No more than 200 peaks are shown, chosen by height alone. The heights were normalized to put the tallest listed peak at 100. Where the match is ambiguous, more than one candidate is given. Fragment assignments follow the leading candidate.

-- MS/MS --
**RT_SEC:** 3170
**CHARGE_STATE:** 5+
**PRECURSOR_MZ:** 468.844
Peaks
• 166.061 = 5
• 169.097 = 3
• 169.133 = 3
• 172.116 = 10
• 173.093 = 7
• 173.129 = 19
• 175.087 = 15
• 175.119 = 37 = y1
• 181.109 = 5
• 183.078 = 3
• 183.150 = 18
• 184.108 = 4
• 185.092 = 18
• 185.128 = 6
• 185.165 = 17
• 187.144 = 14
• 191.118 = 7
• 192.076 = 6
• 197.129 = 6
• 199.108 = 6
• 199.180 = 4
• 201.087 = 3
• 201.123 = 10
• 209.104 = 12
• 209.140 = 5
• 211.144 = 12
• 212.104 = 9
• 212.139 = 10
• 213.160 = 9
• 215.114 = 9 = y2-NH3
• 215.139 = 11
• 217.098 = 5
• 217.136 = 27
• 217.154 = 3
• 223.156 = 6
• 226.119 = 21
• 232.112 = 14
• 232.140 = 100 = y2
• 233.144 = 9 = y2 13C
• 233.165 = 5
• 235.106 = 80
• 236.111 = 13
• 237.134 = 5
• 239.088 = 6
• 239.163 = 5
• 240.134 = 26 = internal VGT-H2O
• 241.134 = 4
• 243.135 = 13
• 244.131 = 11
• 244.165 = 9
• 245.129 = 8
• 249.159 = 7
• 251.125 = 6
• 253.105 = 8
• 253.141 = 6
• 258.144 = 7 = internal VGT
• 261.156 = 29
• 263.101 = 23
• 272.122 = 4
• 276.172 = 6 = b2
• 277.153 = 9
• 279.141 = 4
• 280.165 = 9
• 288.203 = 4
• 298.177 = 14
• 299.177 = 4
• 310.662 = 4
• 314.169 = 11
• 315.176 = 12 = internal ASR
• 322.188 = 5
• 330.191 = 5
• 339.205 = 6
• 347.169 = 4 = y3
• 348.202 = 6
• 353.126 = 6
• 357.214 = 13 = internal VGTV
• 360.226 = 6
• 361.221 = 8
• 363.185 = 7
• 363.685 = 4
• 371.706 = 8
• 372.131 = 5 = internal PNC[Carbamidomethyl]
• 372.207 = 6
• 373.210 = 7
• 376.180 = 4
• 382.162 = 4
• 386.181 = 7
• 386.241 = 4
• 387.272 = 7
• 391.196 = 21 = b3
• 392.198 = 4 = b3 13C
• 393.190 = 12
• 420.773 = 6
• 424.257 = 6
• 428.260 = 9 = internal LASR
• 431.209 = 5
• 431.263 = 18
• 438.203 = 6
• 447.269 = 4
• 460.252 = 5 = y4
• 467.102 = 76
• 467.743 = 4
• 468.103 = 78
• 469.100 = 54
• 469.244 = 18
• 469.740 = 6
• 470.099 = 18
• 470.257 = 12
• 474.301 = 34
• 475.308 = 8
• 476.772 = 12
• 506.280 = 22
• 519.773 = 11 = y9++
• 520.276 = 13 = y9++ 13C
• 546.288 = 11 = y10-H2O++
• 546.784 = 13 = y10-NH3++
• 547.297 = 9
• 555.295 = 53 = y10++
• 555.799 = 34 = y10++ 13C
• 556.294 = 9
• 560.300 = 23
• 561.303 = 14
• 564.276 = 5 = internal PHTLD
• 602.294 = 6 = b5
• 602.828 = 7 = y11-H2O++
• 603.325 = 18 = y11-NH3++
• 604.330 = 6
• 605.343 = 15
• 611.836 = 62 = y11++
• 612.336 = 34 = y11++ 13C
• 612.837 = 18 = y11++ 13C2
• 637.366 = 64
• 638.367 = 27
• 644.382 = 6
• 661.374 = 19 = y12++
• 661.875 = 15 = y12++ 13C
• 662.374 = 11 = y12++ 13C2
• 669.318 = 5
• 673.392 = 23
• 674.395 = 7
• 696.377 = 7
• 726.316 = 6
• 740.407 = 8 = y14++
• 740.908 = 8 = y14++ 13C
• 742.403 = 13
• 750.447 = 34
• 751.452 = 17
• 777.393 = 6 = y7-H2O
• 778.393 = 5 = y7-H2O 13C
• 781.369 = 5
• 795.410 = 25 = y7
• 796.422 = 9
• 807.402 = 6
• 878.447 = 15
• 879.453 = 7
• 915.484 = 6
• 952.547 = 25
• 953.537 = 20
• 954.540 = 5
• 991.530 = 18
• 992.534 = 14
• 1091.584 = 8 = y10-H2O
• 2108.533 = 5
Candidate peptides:
1) FKDPNC[Carbamidomethyl]VGTVLASRPHTLDGR	99%
Modified residues: carbamidomethylation on C6
Formula: C100H162N32O31S
Calculated mass: 2339.1804 Da
Backbone bonds with an ion: 13 of 20
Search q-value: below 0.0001
Source protein: DAZ-associated protein 1 (DAZAP1, Q96EP5)

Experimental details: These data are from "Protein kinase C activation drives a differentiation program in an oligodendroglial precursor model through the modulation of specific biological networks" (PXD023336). The analysed material came from Homo sapiens. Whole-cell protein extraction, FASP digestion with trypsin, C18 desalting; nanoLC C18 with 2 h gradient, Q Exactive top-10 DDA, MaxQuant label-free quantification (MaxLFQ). Experimental condition: strain: MO3.13 oligodendroglial cell line; material: cells; treatment: untreated control; medium: DMEM high glucose with 10% FBS. The protein sample was treated with trypsin for digestion. Instrument: Q Exactive (fragmentation by HCD).